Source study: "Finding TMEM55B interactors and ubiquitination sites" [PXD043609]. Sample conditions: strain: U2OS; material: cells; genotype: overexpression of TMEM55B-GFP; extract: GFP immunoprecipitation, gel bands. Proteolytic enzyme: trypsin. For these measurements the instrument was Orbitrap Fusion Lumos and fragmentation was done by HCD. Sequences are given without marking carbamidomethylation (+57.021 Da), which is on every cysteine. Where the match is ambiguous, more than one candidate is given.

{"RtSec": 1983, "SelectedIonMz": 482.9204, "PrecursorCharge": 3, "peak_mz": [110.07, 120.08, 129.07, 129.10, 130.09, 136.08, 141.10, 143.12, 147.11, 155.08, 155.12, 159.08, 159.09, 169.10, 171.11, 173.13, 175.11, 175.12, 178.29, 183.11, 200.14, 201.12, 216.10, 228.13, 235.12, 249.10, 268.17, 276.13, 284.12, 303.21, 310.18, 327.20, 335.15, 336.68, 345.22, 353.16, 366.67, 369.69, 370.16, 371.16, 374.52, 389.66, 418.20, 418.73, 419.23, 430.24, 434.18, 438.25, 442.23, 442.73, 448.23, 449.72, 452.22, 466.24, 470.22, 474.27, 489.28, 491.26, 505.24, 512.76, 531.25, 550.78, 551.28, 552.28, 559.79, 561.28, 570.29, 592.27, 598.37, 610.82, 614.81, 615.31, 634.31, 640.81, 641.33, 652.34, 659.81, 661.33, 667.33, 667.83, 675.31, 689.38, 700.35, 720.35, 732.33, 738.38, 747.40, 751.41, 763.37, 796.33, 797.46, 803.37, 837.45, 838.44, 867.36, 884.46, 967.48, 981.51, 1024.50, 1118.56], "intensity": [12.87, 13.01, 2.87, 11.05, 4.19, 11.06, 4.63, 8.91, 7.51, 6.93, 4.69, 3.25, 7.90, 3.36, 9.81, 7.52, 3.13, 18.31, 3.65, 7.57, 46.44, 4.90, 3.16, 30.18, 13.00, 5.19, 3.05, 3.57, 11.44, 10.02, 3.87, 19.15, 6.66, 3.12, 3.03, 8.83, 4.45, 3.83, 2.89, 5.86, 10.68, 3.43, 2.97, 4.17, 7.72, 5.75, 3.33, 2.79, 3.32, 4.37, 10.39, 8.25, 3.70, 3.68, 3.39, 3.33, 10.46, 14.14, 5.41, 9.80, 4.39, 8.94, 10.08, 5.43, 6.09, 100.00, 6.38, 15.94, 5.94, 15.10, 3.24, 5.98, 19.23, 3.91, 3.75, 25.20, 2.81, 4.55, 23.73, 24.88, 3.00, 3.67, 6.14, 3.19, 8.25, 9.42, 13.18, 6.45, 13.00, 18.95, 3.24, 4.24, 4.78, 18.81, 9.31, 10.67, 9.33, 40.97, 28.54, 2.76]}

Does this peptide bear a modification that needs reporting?
No modifications to list.

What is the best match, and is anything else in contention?
LSQHPHLWLCR
How sure: 0.99

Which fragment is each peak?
{"175.12": "y1", "335.15": "y2", "448.23": "y3", "634.31": "y4", "747.40": "y5", "884.46": "y6", "442.73": "y6(2+)", "981.51": "y7", "491.26": "y7(2+)", "1118.56": "y8", "559.79": "y8(2+)", "667.33": "y10(2+)", "201.12": "b2", "466.24": "b4", "700.35": "b6", "615.31": "y9-NH3(2+)", "183.11": "b2-H2O", "173.13": "a2", "438.25": "a4", "353.16": "internal SQH", "110.07": "H immonium", "159.09": "W immonium", "667.83": "y10(2+) isotope"}

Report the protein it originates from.
Two pore channel protein 2 (TPCN2, Q8NHX9), residues 742 to 752.

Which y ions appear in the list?
y1, y2, y3, y4, y5, y6, y7, y8 and y10.

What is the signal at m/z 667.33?
Peak at m/z 667.33, assigned y10(2+): the last 10 residues (SQHPHLWLCR), charge 2+.

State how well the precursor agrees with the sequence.
The calculated m/z comes out at 482.9190, for an error of +3.0 ppm.